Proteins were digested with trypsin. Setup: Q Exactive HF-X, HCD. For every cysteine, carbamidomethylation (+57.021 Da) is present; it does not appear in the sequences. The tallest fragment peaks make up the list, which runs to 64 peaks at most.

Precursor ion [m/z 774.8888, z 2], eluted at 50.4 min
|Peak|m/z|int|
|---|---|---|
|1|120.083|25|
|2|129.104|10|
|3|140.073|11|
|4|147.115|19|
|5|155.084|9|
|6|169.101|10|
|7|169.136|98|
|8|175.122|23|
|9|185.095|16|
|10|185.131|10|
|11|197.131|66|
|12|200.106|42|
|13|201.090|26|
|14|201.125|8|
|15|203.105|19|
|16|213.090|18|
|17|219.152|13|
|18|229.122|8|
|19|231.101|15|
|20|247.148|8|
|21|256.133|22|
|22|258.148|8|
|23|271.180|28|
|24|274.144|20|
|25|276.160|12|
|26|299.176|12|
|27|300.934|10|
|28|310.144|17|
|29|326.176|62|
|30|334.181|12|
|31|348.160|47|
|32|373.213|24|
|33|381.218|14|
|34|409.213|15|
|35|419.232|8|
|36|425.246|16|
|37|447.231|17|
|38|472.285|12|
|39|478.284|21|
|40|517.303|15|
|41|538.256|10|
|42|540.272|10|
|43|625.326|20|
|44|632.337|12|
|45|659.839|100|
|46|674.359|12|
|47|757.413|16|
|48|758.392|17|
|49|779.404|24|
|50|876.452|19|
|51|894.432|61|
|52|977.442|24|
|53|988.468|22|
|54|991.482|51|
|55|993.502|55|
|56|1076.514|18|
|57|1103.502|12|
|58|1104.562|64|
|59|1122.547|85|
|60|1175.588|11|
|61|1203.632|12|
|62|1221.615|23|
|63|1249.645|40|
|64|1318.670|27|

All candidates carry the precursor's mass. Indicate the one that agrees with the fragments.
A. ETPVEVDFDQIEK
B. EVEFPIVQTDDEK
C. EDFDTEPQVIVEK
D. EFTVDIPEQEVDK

A - ETPVEVDFDQIEK. Ion types: b and y; matched: 12 for A, 3 for B, 2 for C and 1 for D.

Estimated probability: 0.99
Fragment ions: y1 (147.115) | y2 (276.160) | y4 (517.303) | y5 (632.337) | y6 (779.404) | y7 (894.432) | y8 (993.502) | y9 (1122.547) | y10 (1221.615) | y11 (1318.670) | y11(2+) (659.839) | b2 (231.101) | y1-H2O (129.104) | y2-H2O (258.148) | b2-H2O (213.090) | b3-H2O (310.144) | b4-H2O (409.213) | b5-H2O (538.256) | a2 (203.105) | int(PVE) (326.176) | int(PVEV) (425.246) | int(PVEVD) (540.272) | F immonium (120.083)